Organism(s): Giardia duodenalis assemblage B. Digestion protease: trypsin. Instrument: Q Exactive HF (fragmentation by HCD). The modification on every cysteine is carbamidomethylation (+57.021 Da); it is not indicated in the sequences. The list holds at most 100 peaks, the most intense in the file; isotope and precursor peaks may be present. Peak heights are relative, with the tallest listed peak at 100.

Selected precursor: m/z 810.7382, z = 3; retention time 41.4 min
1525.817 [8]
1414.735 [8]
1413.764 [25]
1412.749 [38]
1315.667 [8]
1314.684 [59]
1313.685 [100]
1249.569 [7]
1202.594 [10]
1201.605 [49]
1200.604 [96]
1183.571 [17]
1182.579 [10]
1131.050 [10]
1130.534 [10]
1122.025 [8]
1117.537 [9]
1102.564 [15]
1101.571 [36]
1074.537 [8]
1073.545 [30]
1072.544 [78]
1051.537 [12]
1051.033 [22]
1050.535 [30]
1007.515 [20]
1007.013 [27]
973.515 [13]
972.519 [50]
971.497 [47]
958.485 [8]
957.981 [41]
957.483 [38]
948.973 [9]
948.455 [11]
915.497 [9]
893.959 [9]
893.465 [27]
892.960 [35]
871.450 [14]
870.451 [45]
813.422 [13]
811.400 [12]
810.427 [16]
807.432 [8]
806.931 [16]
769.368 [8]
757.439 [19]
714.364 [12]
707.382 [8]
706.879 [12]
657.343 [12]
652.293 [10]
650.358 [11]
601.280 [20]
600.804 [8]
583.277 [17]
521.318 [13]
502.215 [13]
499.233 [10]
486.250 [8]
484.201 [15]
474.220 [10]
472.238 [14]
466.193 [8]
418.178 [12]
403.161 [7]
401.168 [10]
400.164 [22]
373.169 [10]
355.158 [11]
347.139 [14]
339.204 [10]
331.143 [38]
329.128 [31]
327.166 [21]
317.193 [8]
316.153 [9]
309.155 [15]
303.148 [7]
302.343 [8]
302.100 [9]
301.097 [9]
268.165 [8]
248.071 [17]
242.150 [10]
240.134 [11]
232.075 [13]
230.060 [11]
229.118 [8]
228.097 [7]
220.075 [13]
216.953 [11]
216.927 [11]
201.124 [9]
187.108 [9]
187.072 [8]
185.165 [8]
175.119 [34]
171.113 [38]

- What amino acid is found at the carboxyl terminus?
  Arginine, written R.

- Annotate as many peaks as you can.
  y1 +R at 175.119; y4 +FAK at 521.318; y5 +E at 650.358; y6 +Y at 813.422; y7 +G at 870.451; y8 +T at 971.497; y8²⁺ at 486.250; y9 +T at 1072.544; y10 +Q at 1200.604; y10²⁺ at 600.804; y11 +I at 1313.685; y11²⁺ at 657.343; y12 +V at 1412.749; y12²⁺ at 706.879; y13 +L at 1525.817; y14²⁺ +S at 806.931; y16²⁺ +GD at 892.960; y17²⁺ +E at 957.483; y18²⁺ +V at 1007.013; y19²⁺ +S at 1050.535; y20²⁺ +C at 1130.534; b2 +VA at 171.113; b3 +C at 331.143; b4 +S at 418.178; b11 at 1117.537; y10-H2O at 1182.579; y10-NH3 at 1183.571; y17-NH3²⁺ at 948.973; y20-NH3²⁺ at 1122.025; b4-H2O at 400.164; b5-H2O at 499.233; a3 at 303.148; int. EG at 187.072; int. SV at 187.108; int. SL at 201.124; int. CS-CO at 220.075; int. VE at 229.118; int. CS-H2O at 230.060; int. AC at 232.075; int. IQ at 242.150; int. CS at 248.071; int. EGD at 302.100; int. CSV-H2O at 329.128; int. CSV at 347.139; int. SVEG at 373.169; int. VEGD at 401.168; y12²⁺ isotope at 707.382; y14²⁺ isotope at 807.432; y7 isotope at 871.450; y16²⁺ isotope at 893.465; y17²⁺ isotope at 957.981; y17²⁺ 2nd isotope at 958.485; y18²⁺ isotope at 1007.515; y19²⁺ isotope at 1051.033; y19²⁺ 2nd isotope at 1051.537; y9 isotope at 1073.545; y10 isotope at 1201.605; y11 isotope at 1314.684; y12 isotope at 1413.764

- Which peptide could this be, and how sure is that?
  VACSVEGDSLVIQTTGYEFAKR (99%)